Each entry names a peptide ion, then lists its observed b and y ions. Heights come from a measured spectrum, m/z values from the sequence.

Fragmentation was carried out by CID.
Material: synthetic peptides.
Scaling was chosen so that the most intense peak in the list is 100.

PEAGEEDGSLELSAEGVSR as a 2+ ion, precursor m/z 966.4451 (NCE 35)
298.140 6 b_3
355.161 4 b_4
361.219 2 y_3
418.241 27 y_4
474.243 1 y_9++
484.204 14 b_5
547.283 18 y_5
574.301 1 y_11++
613.246 17 b_6
618.321 30 y_6
660.326 2 y_13++
705.353 78 y_7
724.847 1 y_14++
728.273 52 b_7
785.295 5 b_8
789.368 1 y_15++
817.879 2 y_16++
818.437 73 y_8
853.397 19 y_17++
872.327 8 b_9
917.919 2 y_18++
947.479 61 y_9
985.411 6 b_10
1060.563 40 y_10
1114.453 23 b_11
1147.595 23 y_11
1204.617 100 y_12
1227.538 20 b_12
1314.570 7 b_13
1319.644 56 y_13
1385.607 4 b_14
1448.686 33 y_14
1514.649 10 b_15
1571.671 1 b_16
1577.729 6 y_15
1634.750 16 y_16
1670.739 7 b_17
1705.787 14 y_17
1757.771 2 b_18
1834.830 1 y_18

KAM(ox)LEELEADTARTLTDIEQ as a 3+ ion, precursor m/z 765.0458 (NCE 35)
276.119 3 y_2
295.154 1 b_5++
347.175 1 b_3
389.203 2 y_3
416.218 1 b_7++
460.259 1 b_4
480.739 1 b_8++
488.259 1 y_8++
504.230 2 y_4
516.258 1 b_9++
573.771 1 b_10++
574.301 1 y_10++
589.301 1 b_5
605.278 6 y_5
624.295 1 b_11++
631.815 1 y_11++
659.813 1 b_12++
667.333 1 y_12++
718.344 1 b_6
718.362 1 y_6
731.855 1 y_13++
737.864 7 b_13++
788.388 1 b_14++
788.397 1 y_14++
819.409 2 y_7
831.428 1 b_7
844.930 24 b_15++
895.454 9 b_16++
917.439 1 y_16++
952.967 27 b_17++
960.471 1 b_8
975.511 1 y_8
1009.509 76 b_18++
1031.508 1 b_9
1046.548 1 y_9
1047.499 1 y_18++
1074.031 100 b_19++
1083.018 1 y_19++
1146.535 1 b_10
1147.595 1 y_10
1247.582 1 b_11
1262.622 1 y_11
1318.620 1 b_12
1333.659 1 y_12

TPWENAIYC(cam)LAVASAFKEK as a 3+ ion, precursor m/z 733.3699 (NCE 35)
276.155 3 y_2
276.163 3 y_4++
311.682 2 y_5++
355.198 50 y_6++
385.187 17 b_3
390.716 7 y_7++
404.250 6 y_3
440.250 9 y_8++
514.230 16 b_4
532.311 7 y_10++
551.319 23 y_4
612.326 33 y_11++
622.356 38 y_5
628.273 29 b_5
693.858 24 y_12++
699.310 23 b_6
709.388 91 y_6
750.400 26 y_13++
780.425 100 y_7
785.919 45 y_14++
812.394 23 b_7
842.940 95 y_15++
879.493 55 y_8
907.461 45 y_16++
950.531 47 y_9
961.977 11 b_17++
1026.498 36 b_18++
1049.027 6 y_18++
1063.615 15 y_10
1135.488 21 b_9
1248.572 5 b_10
1319.609 16 b_11
1386.709 2 y_12
1576.746 1 b_14
1794.852 2 b_16

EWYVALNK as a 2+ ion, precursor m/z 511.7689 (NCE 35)
147.113 1 y_1
223.142 1 y_4++
261.156 12 y_2
272.676 1 y_5++
316.129 3 b_2
354.208 5 y_6++
374.240 22 y_3
445.277 100 y_4
479.193 1 b_3
544.345 19 y_5
578.261 1 b_4
649.298 1 b_5
707.409 18 y_6
762.382 1 b_6
876.425 1 b_7
893.488 1 y_7

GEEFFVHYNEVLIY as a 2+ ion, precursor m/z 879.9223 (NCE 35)
295.165 3 y_2
316.114 1 b_3
408.249 2 y_3
463.182 1 b_4
505.224 1 b_8++
507.318 1 y_4
525.766 1 y_8++
562.246 1 b_9++
610.251 1 b_5
636.360 1 y_5
648.835 1 y_10++
676.301 8 b_11++
709.319 2 b_6
732.843 70 b_12++
750.403 1 y_6
789.385 100 b_13++
846.378 1 b_7
851.412 1 y_13++
913.467 1 y_7
1009.441 1 b_8
1050.526 1 y_8
1123.484 1 b_9
1149.594 1 y_9
1252.527 3 b_10
1351.595 10 b_11
1443.731 1 y_11
1464.679 14 b_12
1572.773 1 y_12

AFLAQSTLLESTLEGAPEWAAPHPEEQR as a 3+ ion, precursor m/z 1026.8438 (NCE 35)
303.178 1 y_2
332.197 10 b_3
398.191 11 y_6++
403.234 10 b_4
432.220 1 y_3
446.717 4 y_7++
517.754 12 y_9++
531.293 9 b_5
610.794 9 y_10++
618.325 5 b_6
658.315 15 y_5
675.315 1 y_11++
719.372 6 b_7
723.842 100 y_12++
759.360 20 y_13++
787.871 66 y_14++
795.374 3 y_6
832.456 11 b_8
892.427 21 y_7
908.934 30 y_16++
945.540 18 b_9
959.458 8 y_17++
963.464 8 y_8
1034.501 2 y_9
1074.583 15 b_10
1161.615 5 b_11
1211.108 1 b_23++
1220.581 2 y_10
1259.634 2 b_24++
1262.663 4 b_12
1375.747 7 b_13
1388.677 1 b_26++
1446.676 3 y_12
1504.789 10 b_14
1517.713 1 y_13
1561.811 7 b_15
1574.735 1 y_14
1632.848 26 b_16
1703.777 2 y_15
1729.901 1 b_17
1858.943 1 b_18

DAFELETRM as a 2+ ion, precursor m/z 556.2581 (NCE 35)
187.071 2 b_2
306.159 7 y_2
325.171 1 y_5++
334.140 5 b_3
389.692 1 y_6++
407.207 12 y_3
463.182 29 b_4
463.226 29 y_7++
481.733 100 b_8++
498.745 2 y_8++
536.250 22 y_4
576.266 13 b_5
649.334 23 y_5
705.309 8 b_6
778.376 18 y_6
806.357 5 b_7
925.445 5 y_7
962.458 62 b_8

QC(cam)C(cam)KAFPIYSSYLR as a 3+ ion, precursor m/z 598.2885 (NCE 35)
175.119 3 y_1
226.137 2 y_3++
288.203 2 y_2
289.096 3 b_2
289.115 3 b_4++
313.169 2 y_5++
394.701 10 y_6++
398.167 7 b_6++
446.694 5 b_7++
451.243 12 y_7++
451.266 12 y_3
499.769 100 y_8++
503.236 18 b_8++
538.298 27 y_4
573.303 19 y_9++
584.768 13 b_9++
608.822 1 y_10++
625.330 57 y_5
648.259 4 b_5
671.800 2 b_11++
752.884 12 y_12++
753.331 11 b_12++
788.394 90 y_6
795.328 18 b_6
809.873 2 b_13++
832.900 4 y_13++
892.380 1 b_7
901.478 13 y_7
998.531 18 y_8
1005.464 3 b_8
1145.599 1 y_9
1168.528 1 b_9
1342.592 1 b_11

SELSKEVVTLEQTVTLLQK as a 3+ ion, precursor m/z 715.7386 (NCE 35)
217.082 5 b_2
251.173 1 y_4++
273.150 1 b_5++
275.171 14 y_2
330.166 4 b_3
351.231 1 y_6++
387.206 1 b_7++
388.255 48 y_3
401.755 2 y_7++
417.198 3 b_4
465.785 9 y_8++
487.264 9 b_9++
501.340 60 y_4
530.306 6 y_9++
543.806 11 b_10++
545.293 13 b_5
586.848 12 y_10++
602.387 100 y_5
608.327 44 b_11++
637.372 25 y_11++
672.356 28 b_12++
674.336 11 b_6
686.906 19 y_12++
701.456 83 y_6
722.880 10 b_13++
736.440 2 y_13++
772.414 32 b_14++
773.404 51 b_7
802.503 48 y_7
822.938 55 b_15++
865.009 3 y_15++
872.472 67 b_8
879.480 39 b_16++
908.525 9 y_16++
930.562 33 y_8
936.022 17 b_17++
965.067 11 y_17++
973.520 28 b_9
1000.052 93 b_18++
1059.604 18 y_9
1086.604 21 b_10
1172.688 3 y_10
1215.647 12 b_11
1273.736 2 y_11
1343.705 2 b_12
1444.753 1 b_13
1543.821 1 b_14
1644.869 1 b_15

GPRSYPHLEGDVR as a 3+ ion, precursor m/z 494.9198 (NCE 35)
155.081 1 b_2
156.095 1 b_3++
175.119 12 y_1
195.111 1 y_3++
223.622 1 y_4++
274.187 58 y_2
288.143 2 y_5++
311.183 2 b_3
329.669 12 b_6++
344.685 3 y_6++
389.214 11 y_3
398.198 100 b_7++
398.215 100 b_4
413.214 4 y_7++
446.236 27 y_4
454.741 33 b_8++
461.741 8 y_8++
519.262 25 b_9++
543.272 4 y_9++
547.773 5 b_10++
561.278 22 b_5
575.278 57 y_5
586.788 5 y_10++
605.286 64 b_11++
654.820 6 b_12++
658.331 4 b_6
688.362 61 y_6
713.365 4 y_12++
795.390 13 b_7
825.421 5 y_7
908.474 1 b_8
922.474 1 y_8
1094.538 1 b_10

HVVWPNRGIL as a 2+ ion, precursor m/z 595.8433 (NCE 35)
237.135 39 b_2
245.186 1 y_2
286.679 1 y_5++
302.207 1 y_3
310.171 1 b_5++
335.206 1 y_6++
336.203 15 b_3
367.193 1 b_6++
428.245 2 y_7++
445.243 3 b_7++
458.309 1 y_4
473.754 3 b_8++
522.282 17 b_4
527.314 1 y_9++
530.296 27 b_9++
572.352 3 y_5
619.335 1 b_5
669.404 40 y_6
733.378 1 b_6
855.484 48 y_7
889.479 1 b_7
946.501 1 b_8
954.552 100 y_8
1053.620 9 y_9
1059.585 1 b_9

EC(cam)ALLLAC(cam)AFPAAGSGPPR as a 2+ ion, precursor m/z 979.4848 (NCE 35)
272.172 1 y_2
290.081 1 b_2
361.118 1 b_3
369.224 4 y_3
405.217 1 y_9++
426.246 5 y_4
474.202 2 b_4
513.278 2 y_5
514.270 1 y_11++
570.299 14 y_6
587.286 5 b_5
594.285 1 y_12++
629.803 1 y_13++
641.337 6 y_7
686.346 1 y_14++
700.370 10 b_6
712.374 4 y_8
771.407 12 b_7
799.430 1 y_16++
809.426 100 y_9
834.948 9 y_17++
931.438 9 b_8
956.495 42 y_10
1002.475 15 b_9
1027.532 19 y_11
1149.543 48 b_10
1187.563 38 y_12
1246.596 2 b_11
1258.600 36 y_13
1317.633 4 b_12
1371.684 19 y_14
1388.670 10 b_13
1445.692 2 b_14
1484.768 7 y_15
1532.724 5 b_15
1589.745 4 b_16
1597.852 1 y_16
1668.889 1 y_17
1686.798 1 b_17
1783.851 1 b_18

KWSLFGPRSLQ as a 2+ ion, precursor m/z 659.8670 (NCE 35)
260.160 22 y_2
315.182 9 b_2
329.188 4 y_6++
347.193 4 y_3
360.197 1 b_6++
402.214 5 b_3
459.264 7 y_8++
503.294 16 y_4
515.298 23 b_4
530.290 35 b_9++
586.832 83 b_10++
595.819 59 y_10++
600.346 32 y_5
657.368 1 y_6
662.366 1 b_5
719.388 10 b_6
804.436 41 y_7
816.440 16 b_7
917.520 34 y_8
972.541 7 b_8
1004.552 40 y_9
1059.573 20 b_9
1172.657 100 b_10
1190.632 33 y_10

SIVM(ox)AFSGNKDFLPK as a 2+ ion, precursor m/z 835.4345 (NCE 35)
244.166 24 y_2
300.192 4 b_3
357.250 8 y_3
431.245 3 y_7++
447.227 6 b_4
503.272 2 y_9++
504.318 46 y_4
518.264 9 b_5
526.266 3 b_10++
576.806 6 y_10++
583.779 5 b_11++
612.325 7 y_11++
619.345 12 y_5
657.313 5 b_12++
665.333 9 b_6
685.842 29 y_12++
713.855 6 b_13++
735.376 57 y_13++
747.440 6 y_6
752.365 9 b_7
762.382 29 b_14++
809.386 7 b_8
861.483 8 y_7
918.504 26 y_8
923.429 4 b_9
1005.536 48 y_9
1051.524 4 b_10
1152.605 38 y_10
1166.551 55 b_11
1223.642 26 y_11
1313.620 19 b_12
1370.677 5 y_12
1426.703 100 b_13
1469.746 2 y_13
1523.756 2 b_14